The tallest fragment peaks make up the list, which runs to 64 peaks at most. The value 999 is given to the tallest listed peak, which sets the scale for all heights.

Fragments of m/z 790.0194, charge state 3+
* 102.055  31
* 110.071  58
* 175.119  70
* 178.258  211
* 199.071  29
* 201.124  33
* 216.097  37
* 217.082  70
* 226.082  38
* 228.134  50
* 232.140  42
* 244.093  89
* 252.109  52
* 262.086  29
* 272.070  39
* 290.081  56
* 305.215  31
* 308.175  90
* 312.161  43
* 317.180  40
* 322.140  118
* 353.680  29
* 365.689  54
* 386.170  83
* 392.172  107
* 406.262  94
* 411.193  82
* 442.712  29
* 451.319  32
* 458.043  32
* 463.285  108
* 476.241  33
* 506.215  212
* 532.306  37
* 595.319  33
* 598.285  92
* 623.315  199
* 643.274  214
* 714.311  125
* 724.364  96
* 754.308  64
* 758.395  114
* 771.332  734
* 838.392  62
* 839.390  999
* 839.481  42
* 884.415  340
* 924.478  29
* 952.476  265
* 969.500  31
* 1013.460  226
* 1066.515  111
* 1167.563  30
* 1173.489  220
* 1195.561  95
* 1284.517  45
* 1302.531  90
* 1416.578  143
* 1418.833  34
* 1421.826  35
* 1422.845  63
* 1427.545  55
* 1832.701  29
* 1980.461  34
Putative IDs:
* (tmtpro)-TGC(cam)TDINEC(cam)EIGAHNC(cam)GR (0.99)
Chemical formula: C86[13C]7H151N29[15N]2O35S3; Theoretical neutral mass: 2367.0327 Da; Error: +1.6 ppm; Cleavages seen: 17 of 17; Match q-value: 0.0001; Source protein: Fibrillin-1 (Fbn1, Q61554); Taxon: Mus musculus; Measured neutral mass: 2367.036 Da; Residues whose order the peaks leave open: none
Identified fragments: 102.055 -> E immonium, 110.071 -> H immonium, 175.119 -> y1, 199.071 -> internal TD-H2O, 216.097 -> internal NE-CO, 217.082 -> internal TD, 226.082 -> internal NE-H2O, 228.134 -> internal IN, 232.140 -> y2, 244.093 -> internal NE, 252.109 -> internal HN, 262.086 -> internal C(cam)T, 272.070 -> internal EC(cam)-H2O, 290.081 -> internal EC(cam), 305.215 -> tag ion, 322.140 -> y5²⁺, 386.170 -> y7²⁺, 392.172 -> y3, 406.262 -> b1, 442.712 -> y8²⁺, 463.285 -> b2, 506.215 -> y4, 595.319 -> a3, 623.315 -> b3, 643.274 -> y5, 714.311 -> y6, 724.364 -> b4, 754.308 -> y7-NH3, 771.332 -> y7, 839.390 -> b5, 884.415 -> y8, 924.478 -> a6, 952.476 -> b6, 1013.460 -> y9, 1066.515 -> b7, 1167.563 -> a8, 1173.489 -> y10, 1195.561 -> b8, 1284.517 -> y11-H2O, 1302.531 -> y11, 1416.578 -> y12

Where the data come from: The sample is from Mus musculus. The sample: material: heart. Proteins were digested with trypsin. Tandem mass spectra were obtained on Orbitrap Fusion Lumos by means of HCD fragmentation.